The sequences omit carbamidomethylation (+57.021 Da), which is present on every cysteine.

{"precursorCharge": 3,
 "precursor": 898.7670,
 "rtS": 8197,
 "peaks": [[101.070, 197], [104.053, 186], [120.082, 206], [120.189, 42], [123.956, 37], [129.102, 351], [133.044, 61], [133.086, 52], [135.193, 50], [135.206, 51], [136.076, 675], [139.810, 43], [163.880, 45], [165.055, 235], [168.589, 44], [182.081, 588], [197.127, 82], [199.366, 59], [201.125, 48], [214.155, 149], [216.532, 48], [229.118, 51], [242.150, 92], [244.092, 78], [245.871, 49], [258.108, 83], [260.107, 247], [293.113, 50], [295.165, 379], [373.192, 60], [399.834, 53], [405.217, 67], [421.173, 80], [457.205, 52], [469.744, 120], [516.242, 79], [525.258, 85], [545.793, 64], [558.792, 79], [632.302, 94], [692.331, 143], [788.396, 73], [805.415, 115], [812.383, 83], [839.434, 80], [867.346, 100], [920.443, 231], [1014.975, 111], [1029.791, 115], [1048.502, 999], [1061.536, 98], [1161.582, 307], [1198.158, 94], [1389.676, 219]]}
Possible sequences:
1) TYRGVDLDQLLDMSYEQLMQLY (90%)
PTMs: none
Molecular formula: C119H184N28O39S2
Theoretical neutral mass: 2693.2717 Da
Mass error: +2.8 ppm
Backbone bonds with an ion: 8 of 21
Observed mass: 2693.279 Da
Ions assigned: 182.081 is y1, 295.165 is y2, 692.331 is b6, 805.415 is b7, 920.443 is b8, 1048.502 is b9, 1161.582 is b10, 1389.676 is b12, 788.396 is b7-NH3, 516.242 is b9-NH3 2+, 214.155 is internal-QL-CO, 229.118 is internal-DL, 242.150 is internal-QL, 244.092 is internal-DQ, 258.108 is internal-EQ, 260.107 is internal-MQ, 293.113 is internal-YE, 421.173 is internal-YEQ, 101.070 is imm(Q), 104.053 is imm(M), 136.076 is imm(Y)

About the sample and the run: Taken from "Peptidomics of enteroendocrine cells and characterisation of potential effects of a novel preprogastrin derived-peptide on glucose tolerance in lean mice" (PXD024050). The sample was taken from Mus musculus. The experiment did not involve protease digestion of the sample. Recorded on Q Exactive.